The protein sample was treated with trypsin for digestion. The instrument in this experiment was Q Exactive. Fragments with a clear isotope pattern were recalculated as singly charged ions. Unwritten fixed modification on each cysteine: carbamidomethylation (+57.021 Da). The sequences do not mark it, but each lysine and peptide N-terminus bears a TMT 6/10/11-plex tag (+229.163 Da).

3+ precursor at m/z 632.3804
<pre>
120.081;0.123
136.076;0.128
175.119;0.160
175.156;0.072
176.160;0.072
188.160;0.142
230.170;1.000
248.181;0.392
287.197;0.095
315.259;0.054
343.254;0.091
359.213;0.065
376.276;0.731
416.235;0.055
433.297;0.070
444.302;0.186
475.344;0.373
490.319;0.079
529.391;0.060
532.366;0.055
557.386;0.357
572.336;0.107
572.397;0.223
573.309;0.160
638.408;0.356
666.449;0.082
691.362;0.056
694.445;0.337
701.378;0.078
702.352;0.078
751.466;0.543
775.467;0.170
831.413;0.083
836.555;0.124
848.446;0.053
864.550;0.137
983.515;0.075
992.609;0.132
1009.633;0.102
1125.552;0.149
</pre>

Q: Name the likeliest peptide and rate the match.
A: LTLHGLQQHYVK
Chance of being right: 99%
Could also be: n/a

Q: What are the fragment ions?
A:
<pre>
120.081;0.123 none
136.076;0.128 Imm-Y
175.119;0.160 none
175.156;0.072 none
176.160;0.072 none
188.160;0.142 none
230.170;1.000 intact tag
248.181;0.392 none
287.197;0.095 none
315.259;0.054 a1
343.254;0.091 b1
359.213;0.065 none
376.276;0.731 y1
416.235;0.055 none
433.297;0.070 none
444.302;0.186 b2
475.344;0.373 y2
490.319;0.079 none
529.391;0.060 a3
532.366;0.055 none
557.386;0.357 b3
572.336;0.107 none
572.397;0.223 none
573.309;0.160 none
638.408;0.356 y3
666.449;0.082 a4
691.362;0.056 none
694.445;0.337 b4
701.378;0.078 none
702.352;0.078 none
751.466;0.543 b5
775.467;0.170 y4
831.413;0.083 none
836.555;0.124 a6
848.446;0.053 none
864.550;0.137 b6
983.515;0.075 none
992.609;0.132 b7
1009.633;0.102 none
1125.552;0.149 none
</pre>

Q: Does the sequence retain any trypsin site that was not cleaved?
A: No.

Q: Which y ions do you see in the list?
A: y1, y2, y3 and y4.

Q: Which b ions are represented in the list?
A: b1, b2, b3, b4, b5, b6 and b7.